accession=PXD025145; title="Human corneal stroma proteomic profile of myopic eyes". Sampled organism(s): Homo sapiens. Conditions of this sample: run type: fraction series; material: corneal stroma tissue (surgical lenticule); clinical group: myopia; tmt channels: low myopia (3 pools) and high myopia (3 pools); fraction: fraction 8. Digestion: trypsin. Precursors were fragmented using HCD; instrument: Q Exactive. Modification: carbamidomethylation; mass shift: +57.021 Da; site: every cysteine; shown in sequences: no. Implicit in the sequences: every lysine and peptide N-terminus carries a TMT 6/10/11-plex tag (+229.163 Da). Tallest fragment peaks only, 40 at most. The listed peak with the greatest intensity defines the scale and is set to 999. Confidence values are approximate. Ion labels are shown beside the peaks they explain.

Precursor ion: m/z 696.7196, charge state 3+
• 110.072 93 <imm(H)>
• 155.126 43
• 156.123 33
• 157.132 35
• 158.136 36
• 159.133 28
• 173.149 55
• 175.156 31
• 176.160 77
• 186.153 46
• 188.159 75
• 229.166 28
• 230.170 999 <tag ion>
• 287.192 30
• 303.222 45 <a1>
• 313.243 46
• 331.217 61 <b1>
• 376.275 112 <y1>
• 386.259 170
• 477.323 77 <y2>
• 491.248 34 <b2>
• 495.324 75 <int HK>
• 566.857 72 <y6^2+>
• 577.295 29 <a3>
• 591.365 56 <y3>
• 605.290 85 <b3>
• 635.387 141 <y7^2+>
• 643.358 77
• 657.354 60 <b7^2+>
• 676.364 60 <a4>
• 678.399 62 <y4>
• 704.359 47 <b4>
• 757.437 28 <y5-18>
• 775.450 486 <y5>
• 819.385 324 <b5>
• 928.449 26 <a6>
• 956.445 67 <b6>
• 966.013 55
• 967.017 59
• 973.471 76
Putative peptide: TCNVDHKPSNTK
Match confidence: 99%
Alternative assignments: nothing close
PTMs: only the fixed ones
Molecular formula: C80[13C]12H153N22[15N]3O27S
Theoretical neutral mass: 2087.1402 Da
Intensity explained: 75%
Specificity: one end was not made by the enzyme
Residues the ladder does not order: none